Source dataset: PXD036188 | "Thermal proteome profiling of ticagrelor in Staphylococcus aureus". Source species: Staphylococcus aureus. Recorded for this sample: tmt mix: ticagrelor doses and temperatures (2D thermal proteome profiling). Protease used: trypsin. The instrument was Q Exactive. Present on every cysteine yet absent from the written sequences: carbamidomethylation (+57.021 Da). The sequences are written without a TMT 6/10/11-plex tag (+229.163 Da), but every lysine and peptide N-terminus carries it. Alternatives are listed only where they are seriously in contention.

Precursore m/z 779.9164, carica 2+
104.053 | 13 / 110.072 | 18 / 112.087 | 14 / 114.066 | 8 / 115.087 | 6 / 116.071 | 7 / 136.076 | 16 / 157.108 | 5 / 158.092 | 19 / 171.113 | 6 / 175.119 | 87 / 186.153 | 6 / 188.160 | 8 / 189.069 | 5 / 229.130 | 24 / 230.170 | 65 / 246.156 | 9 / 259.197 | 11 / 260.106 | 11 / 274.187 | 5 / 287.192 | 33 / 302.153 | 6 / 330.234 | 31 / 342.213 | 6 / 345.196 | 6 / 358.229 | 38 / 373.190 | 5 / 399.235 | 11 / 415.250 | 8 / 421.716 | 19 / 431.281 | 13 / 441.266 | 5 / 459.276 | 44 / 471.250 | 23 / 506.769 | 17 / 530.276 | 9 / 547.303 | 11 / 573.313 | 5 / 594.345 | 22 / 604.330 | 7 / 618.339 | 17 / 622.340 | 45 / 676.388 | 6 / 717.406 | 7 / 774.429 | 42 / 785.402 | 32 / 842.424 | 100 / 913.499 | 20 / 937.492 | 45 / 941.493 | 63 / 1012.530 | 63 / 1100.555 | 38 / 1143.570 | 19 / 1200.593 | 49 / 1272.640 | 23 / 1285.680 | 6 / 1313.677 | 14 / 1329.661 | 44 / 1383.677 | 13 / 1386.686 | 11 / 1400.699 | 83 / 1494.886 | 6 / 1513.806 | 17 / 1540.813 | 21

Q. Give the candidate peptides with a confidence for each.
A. GATYYGVAMGLAR
Confidence: 99%
Other contenders: n/a

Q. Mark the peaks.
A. 104.053 (imm(M)), 112.087 (imm(R-NH3)), 136.076 (imm(Y)), 157.108 (y1-H2O), 158.092 (y1-NH3), 171.113 (VA internal), 175.119 (y1), 189.069 (MG internal), 229.130 (y2-NH3), 230.170 (intact tag), 246.156 (y2), 259.197 (a1), 260.106 (AMG internal), 287.192 (b1), 302.153 (VAM internal), 330.234 (a2), 342.213 (y3-NH3), 358.229 (b2), 373.190 (AMGL internal), 399.235 (y4-NH3), 431.281 (a3), 441.266 (b3-H2O), 459.276 (b3), 530.276 (y5-NH3), 547.303 (y5), 594.345 (a4), 604.330 (b4-H2O), 618.339 (y6), 622.340 (b4), 717.406 (y7), 774.429 (y8), 785.402 (b5), 842.424 (b6), 913.499 (a7), 937.492 (y9), 941.493 (b7), 1012.530 (b8), 1100.555 (y10), 1143.570 (b9), 1200.593 (b10), 1272.640 (y12), 1285.680 (a11), 1313.677 (b11)

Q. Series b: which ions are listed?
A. b1, b2, b3, b4, b5, b6, b7, b8, b9, b10 and b11.

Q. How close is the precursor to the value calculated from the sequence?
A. The theoretical m/z is 779.9161, which gives an error of +0.4 ppm.